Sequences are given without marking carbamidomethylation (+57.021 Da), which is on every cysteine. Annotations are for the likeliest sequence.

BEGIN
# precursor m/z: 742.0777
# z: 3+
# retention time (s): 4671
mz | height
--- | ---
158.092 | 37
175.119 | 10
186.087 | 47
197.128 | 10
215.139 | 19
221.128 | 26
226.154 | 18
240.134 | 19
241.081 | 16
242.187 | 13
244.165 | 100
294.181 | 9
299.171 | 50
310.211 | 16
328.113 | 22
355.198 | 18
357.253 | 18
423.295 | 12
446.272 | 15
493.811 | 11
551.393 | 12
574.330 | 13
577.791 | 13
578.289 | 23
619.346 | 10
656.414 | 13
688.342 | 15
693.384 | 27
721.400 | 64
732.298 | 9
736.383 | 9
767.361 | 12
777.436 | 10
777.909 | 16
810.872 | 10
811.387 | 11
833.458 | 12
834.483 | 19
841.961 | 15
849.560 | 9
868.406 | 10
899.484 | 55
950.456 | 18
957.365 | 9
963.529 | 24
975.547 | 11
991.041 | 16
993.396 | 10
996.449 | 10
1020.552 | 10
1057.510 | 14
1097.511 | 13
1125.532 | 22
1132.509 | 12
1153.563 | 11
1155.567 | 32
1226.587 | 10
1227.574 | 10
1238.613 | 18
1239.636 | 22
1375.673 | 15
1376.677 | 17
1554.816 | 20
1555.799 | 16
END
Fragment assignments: 244.165 [y2+]; 1125.532 [y9+]; 1238.613 [y10+]; 1375.673 [y11+]; 688.342 [y11++]; 899.484 [y15++]; 963.529 [y16++]; 186.087 [b2+]; 299.171 [b3+]; 849.560 [b8+]; 493.811 [b9++]; 991.041 [b17++]; 226.154 [y2-H2O+]; 355.198 [y3-H2O+]; 841.961 [y14-H2O++]; 158.092 [a2+]; 310.211 [internal PVL]; 423.295 [internal PVLI]; 1376.677 [y11+ M+1]
Top candidate: NAIKPVLIHLDNHSLWEPK
Confidence in the match: fairly confident, 90%
Monoisotopic mass: 2223.2164 Da; Precursor mass error: -2.3 ppm; Backbone bonds with an ion: 7 of 18; Organism: Homo sapiens; Neutral mass: 2223.211 Da; Residues whose order the peaks leave open: N1-A2, P5-I8, D11-E17, P18-K19

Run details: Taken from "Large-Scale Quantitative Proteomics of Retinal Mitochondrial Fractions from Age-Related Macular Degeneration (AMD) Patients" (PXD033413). The sample comes from Homo sapiens. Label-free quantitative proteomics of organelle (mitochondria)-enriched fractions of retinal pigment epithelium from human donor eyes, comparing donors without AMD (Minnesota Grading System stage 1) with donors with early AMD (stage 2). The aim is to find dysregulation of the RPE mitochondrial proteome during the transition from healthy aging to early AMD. Experimental condition: material: retinal pigment epithelium, organelle-enriched fraction; clinical group: no AMD (Minnesota Grading System stage 1). The peptides result from digestion with trypsin. The spectra were recorded on Orbitrap Fusion Lumos.